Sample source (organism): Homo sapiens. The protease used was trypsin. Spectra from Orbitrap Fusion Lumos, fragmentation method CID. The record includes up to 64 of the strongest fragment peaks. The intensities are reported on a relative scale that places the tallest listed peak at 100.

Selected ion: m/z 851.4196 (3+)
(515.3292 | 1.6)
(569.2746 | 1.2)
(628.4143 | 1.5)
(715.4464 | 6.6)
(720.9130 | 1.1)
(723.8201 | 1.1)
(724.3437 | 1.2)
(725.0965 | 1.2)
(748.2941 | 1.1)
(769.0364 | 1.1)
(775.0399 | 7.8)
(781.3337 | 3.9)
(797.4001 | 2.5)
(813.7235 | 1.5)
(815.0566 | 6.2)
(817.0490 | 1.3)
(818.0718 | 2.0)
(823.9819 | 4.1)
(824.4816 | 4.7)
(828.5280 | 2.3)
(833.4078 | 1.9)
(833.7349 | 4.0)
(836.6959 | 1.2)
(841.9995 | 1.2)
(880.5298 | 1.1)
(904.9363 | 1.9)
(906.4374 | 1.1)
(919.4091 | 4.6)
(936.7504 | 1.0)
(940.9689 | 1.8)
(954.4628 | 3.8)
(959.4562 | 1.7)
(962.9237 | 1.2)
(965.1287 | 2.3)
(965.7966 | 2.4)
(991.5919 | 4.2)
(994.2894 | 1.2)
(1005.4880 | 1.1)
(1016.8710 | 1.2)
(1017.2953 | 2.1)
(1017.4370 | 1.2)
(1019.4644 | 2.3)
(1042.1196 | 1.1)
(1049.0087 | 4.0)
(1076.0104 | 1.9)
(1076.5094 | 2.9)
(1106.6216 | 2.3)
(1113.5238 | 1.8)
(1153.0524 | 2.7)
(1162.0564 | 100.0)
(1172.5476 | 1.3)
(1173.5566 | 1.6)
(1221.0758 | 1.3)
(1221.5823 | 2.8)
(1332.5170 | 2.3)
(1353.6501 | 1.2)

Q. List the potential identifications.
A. TKPESERMPC(+57.02)TEDYLSLILNR
ID confidence: 99%
Runners-up: none in contention

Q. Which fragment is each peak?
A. y19^2+ (1162.0564) | y19^3+ (775.0399) | y6 (715.4464) | b15^2+ (919.4091) | y8 (991.5919) | y17^2+ (1049.0087) | b13^2+ (781.3337) | b18^2+ M+1 (1076.5094) | y19-H2O^2+ (1153.0524) | y13^2+ (797.4001) | y9 (1106.6216) | y7 (828.5280) | b17^2+ (1019.4644) | b18^2+ (1076.0104) | y15^2+ (940.9689) | y18^2+ (1113.5238) | b8 (959.4562) | y4 (515.3292) | y5 (628.4143) | b16^2+ (962.9237) | b12^2+ (723.8201) | y16^2+ (1005.4880)